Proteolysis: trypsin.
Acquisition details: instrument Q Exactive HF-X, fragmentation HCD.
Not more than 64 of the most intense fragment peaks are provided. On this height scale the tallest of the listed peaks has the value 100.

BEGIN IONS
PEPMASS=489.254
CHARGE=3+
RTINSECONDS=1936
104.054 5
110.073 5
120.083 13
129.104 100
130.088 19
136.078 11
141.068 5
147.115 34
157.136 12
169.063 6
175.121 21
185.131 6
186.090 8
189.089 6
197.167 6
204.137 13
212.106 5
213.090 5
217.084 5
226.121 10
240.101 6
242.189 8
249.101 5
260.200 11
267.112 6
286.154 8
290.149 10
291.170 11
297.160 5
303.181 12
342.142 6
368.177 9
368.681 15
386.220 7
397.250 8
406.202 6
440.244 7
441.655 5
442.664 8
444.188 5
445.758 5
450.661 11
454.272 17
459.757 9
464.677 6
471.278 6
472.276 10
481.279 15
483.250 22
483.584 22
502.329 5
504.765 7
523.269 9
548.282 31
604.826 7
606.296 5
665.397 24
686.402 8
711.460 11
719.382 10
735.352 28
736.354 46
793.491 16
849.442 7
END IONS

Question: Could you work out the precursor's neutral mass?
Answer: Take the m/z, subtract 1.00728, multiply what remains by 3, and you get 1464.740 Da.

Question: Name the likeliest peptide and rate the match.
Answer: QEISEADRVAYGK
Conf.: 99%

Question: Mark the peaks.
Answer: y1 147.115, y2 204.137, y8^2 440.244, y9^2 504.765, y10^2 548.282, y11^2 604.826, y1-H2O 129.104, y1-NH3 130.088, b2-H2O 240.101, p-H2O^3 483.250, Y immonium 136.078, p-H2O^3 13C 483.584

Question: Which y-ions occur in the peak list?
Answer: y1, y2, y8, y9, y10 and y11.

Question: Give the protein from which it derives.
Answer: CamS family sex pheromone protein (KII88_06950, A0AB35G0G3, Leuconostoc gelidum), residues 190 to 202; it is shared, with other genes numbering 2.

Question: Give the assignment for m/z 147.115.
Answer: What appears at m/z 147.115 is y1, namely the last residue (K), charge 1+.

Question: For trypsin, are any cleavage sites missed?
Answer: 1 skipped, after R8.